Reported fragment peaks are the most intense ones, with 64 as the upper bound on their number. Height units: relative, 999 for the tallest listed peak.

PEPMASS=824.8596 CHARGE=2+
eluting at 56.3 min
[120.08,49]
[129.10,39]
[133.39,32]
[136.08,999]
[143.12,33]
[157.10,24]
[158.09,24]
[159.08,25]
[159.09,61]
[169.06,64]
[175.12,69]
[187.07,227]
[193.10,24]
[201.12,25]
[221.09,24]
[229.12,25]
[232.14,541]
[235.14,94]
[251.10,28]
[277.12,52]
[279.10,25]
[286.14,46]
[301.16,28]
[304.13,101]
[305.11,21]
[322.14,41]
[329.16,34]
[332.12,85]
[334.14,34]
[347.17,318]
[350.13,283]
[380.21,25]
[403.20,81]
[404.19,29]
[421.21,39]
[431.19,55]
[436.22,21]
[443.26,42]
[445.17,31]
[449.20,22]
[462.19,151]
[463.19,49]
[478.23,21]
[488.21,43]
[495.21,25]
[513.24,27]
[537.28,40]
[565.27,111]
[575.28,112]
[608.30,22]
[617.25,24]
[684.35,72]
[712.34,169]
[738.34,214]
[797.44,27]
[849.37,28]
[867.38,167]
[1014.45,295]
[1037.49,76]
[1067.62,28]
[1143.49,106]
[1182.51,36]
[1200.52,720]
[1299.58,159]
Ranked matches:
1. EGYVGEFEYIDDGR (confidence 99%)
Mods: none; Mass error: -0.4 ppm; Share of listed intensity explained: 81%; Bonds covered: 12 of 13; Order not fixed by the main ion series: E1-G2
Marked peaks: imm(F) 120.08, internal-VG-CO 129.10, imm(Y) 136.08, internal-VG 157.10, y1-NH3 158.09, a2 159.08, b2-H2O 169.06, y1 175.12, b2 187.07, internal-GY-CO 193.10, internal-ID-CO 201.12, internal-GY 221.09, internal-ID 229.12, y2 232.14, internal-EF 277.12, internal-VGE 286.14, a3 322.14, y3-H2O 329.16, b3-H2O 332.12, internal-GEF 334.14, y3 347.17, b3 350.13, a4 421.21, b4-H2O 431.19, y4-NH3 445.17, b4 449.20, y4 462.19, internal-GEFE 463.19, b5-H2O 488.21, y5 575.28, b6-H2O 617.25, y6 738.34, y7-H2O 849.37, y7 867.38, y8 1014.45, y9 1143.49, y10-H2O 1182.51, y10 1200.52, y11 1299.58

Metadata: Conditions of this sample: organism: Metallosphaera javensis; material: whole cells; treatment: none (host monoculture). Protein cleavage by trypsin. Measured on Orbitrap Exploris 480 (HCD).